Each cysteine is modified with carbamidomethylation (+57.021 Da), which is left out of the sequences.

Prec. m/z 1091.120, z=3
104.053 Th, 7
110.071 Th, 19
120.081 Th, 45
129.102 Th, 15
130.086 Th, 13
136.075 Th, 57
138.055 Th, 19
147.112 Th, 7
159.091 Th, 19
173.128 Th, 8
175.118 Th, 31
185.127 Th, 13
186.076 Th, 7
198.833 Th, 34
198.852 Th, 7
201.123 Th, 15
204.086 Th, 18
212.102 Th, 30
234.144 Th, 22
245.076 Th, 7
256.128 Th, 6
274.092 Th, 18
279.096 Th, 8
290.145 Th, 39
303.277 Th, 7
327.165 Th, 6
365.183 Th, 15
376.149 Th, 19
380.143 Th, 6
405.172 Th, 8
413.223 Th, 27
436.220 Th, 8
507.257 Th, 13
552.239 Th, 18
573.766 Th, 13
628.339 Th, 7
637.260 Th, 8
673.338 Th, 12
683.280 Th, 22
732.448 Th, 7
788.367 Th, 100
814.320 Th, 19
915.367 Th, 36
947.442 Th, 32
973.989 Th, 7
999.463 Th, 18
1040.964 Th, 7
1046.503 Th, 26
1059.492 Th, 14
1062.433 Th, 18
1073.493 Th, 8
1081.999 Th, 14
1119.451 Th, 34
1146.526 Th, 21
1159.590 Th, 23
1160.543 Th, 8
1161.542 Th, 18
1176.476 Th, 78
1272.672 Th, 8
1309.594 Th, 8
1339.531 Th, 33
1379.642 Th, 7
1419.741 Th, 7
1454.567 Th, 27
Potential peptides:
  GRAQPYDPNFYDETYDYGGFTMMFDDR, confident, 99%
Modifications: none; Matched intensity: 61%; Bond coverage: 18 of 26; Protein's organism: Homo sapiens; Observed mass: 3270.338 Da; Order not fixed by the main ion series: G1-Q4, P5-Y6, P8-N9, D12-Y15
Fragment ions: y1 = 175.12; y2 = 290.15; y3 = 405.17; y4 = 552.24; y5 = 683.28; y6 = 814.32; y7 = 915.37; y8 = 1062.43; y9 = 1119.45; y10 = 1176.48; y11 = 1339.53; y12 = 1454.57; b4 = 413.22; b6 = 673.34; b7 = 788.37; b9 = 999.46; b10 = 1146.53; b10^2 = 573.77; b11 = 1309.59; int. PN = 212.10; int. DE = 245.08; int. YD = 279.10; int. PYD = 376.15; int. TYD = 380.14; int. PNFYD = 637.26; M immonium = 104.05; F immonium = 120.08; Y immonium = 136.08

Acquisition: Sample origin: Homo sapiens. Experimental condition: strain: HEK293; material: cells; extract: total proteome; method: SILAC labelling; fraction: 11. Peptides were generated by digestion with trypsin. Fragmentation = HCD.